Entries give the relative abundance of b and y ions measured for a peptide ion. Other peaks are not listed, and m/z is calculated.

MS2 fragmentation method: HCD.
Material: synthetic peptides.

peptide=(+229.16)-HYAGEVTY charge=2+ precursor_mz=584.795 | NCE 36
182.081;24 y1,
283.129;24 y2,
329.679;20 b4++,
367.229;24 b1,
394.200;33 b5++,
443.735;3 b6++,
530.292;18 b2,
601.330;24 b3,
658.351;25 b4,
787.394;100 b5,
886.462;16 b6,
987.510;2 b7

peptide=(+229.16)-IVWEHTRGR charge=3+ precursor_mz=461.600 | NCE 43
175.119;100 y1,
232.140;21 y2,
245.148;6 y4++,
313.678;22 y5++,
343.254;67 b1,
378.199;6 y6++,
388.242;6 y3,
442.323;74 b2,
447.755;2 b5++,
471.239;9 y7++,
489.289;6 y4,
520.773;12 y8++,
626.348;4 y5,
628.402;20 b3,
757.445;16 b4,
941.470;3 y7

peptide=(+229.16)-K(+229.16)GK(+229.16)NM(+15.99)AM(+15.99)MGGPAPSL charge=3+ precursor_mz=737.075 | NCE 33
132.102;1 y1,
219.134;17 y2,
316.187;100 y3,
387.224;2 y4,
484.277;2 y5,
501.357;1 b3++,
541.298;2 y6,
558.379;2 b4++,
587.428;4 b1,
631.897;3 b5++,
667.415;4 b6++,
740.933;6 b7++,
806.453;5 b8++,
834.964;7 b9++,
863.474;28 b10++,
912.001;3 b11++,
947.519;31 b12++,
996.046;1 b13++,
1039.562;1 b14++